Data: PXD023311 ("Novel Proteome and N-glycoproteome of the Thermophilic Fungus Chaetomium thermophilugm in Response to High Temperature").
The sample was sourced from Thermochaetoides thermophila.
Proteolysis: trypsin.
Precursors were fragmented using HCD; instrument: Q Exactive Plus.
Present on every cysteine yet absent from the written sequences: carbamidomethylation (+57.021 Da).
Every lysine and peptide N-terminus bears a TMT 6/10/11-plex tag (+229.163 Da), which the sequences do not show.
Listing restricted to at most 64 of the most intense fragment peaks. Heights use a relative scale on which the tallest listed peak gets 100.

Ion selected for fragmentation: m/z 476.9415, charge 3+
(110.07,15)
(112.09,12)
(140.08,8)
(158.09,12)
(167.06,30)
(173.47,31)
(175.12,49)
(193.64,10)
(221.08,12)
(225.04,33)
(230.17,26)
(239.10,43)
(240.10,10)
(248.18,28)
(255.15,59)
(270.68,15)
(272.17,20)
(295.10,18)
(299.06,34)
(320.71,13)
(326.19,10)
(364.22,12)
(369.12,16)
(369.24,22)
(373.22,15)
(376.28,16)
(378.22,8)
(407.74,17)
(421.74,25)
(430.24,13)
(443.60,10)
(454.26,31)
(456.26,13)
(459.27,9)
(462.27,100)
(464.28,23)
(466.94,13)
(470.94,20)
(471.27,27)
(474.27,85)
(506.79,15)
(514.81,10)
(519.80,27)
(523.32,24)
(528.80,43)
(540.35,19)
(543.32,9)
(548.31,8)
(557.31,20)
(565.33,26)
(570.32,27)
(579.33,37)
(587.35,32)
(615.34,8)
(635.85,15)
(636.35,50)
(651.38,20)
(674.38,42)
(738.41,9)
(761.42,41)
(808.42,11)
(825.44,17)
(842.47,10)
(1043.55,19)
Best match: RPGQSSITTPR, 99%
Molecular formula: C57[13C]4H106N19[15N]O19
Monoisotopic mass: 1427.8048 Da
Mass error: -1.5 ppm
Explained intensity: 51%
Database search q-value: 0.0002
Precursor neutral mass: 1427.803 Da
Stretches of unproven order: P2-G3
Fragment ions:
m/z 112.09: immonium R-NH3
m/z 158.09: y1-NH3
m/z 175.12: y1
m/z 193.64: b1++
m/z 230.17: tag ion
m/z 255.15: y2-NH3
m/z 270.68: b3++
m/z 272.17: y2
m/z 326.19: b4-NH3++
m/z 373.22: y3
m/z 378.22: b5++
m/z 421.74: b6++
m/z 470.94: precursor-H2O+++
m/z 471.27: precursor-NH3+++
m/z 474.27: y4
m/z 519.80: b8-H2O++
m/z 523.32: b3-NH3
m/z 528.80: b8++
m/z 540.35: b3
m/z 570.32: y5-NH3
m/z 579.33: b9++
m/z 587.35: y5
m/z 651.38: b4-NH3
m/z 674.38: y6
m/z 738.41: b5-NH3
m/z 761.42: y7
m/z 825.44: b6-NH3
m/z 842.47: b6
m/z 1043.55: y10